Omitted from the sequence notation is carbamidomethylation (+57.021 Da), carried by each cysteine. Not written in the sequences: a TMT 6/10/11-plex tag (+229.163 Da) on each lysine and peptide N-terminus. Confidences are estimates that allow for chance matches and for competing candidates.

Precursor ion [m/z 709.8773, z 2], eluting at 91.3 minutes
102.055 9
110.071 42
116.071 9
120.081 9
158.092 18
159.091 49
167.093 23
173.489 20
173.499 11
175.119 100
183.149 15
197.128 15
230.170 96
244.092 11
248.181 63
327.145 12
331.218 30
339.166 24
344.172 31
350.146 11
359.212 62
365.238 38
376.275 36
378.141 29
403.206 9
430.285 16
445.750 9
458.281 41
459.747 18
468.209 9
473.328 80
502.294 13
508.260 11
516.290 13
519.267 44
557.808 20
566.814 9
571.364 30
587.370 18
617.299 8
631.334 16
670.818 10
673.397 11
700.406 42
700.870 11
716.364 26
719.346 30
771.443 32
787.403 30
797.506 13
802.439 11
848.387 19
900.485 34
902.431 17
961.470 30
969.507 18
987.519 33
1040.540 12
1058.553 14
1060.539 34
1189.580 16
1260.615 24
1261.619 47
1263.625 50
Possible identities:
#1 EVLEAESAWR (almost certain, 99%)
Calculated mass: 1417.7404 Da | Precursor mass error: -0.3 ppm | Backbone bonds with an ion: 9 of 9 | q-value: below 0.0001 | Residues the ladder does not order: none
Interpreted peaks: 175.119: y1, 519.267: y4, 719.346: y6, 848.387: y7, 961.470: y8, 1060.539: y9, 359.212: b1, 458.281: b2, 571.364: b3, 700.406: b4, 771.443: b5, 900.485: b6, 987.519: b7, 1058.553: b8, 158.092: y1-NH3, 344.172: y2-NH3, 969.507: b7-H2O, 1040.540: b8-H2O, 331.218: a1, 430.285: a2, 700.870: p-H2O²⁺, 102.055: immonium E, 159.091: immonium W, 230.170: tag ion

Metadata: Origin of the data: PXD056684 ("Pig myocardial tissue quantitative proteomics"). The sample was taken from Sus scrofa domesticus. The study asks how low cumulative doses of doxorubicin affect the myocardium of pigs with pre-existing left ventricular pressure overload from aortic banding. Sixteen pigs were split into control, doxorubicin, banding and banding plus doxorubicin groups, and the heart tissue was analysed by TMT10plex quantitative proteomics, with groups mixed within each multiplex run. Protein digestion was performed with trypsin. Fragmentation by HCD; spectra measured on Orbitrap Fusion.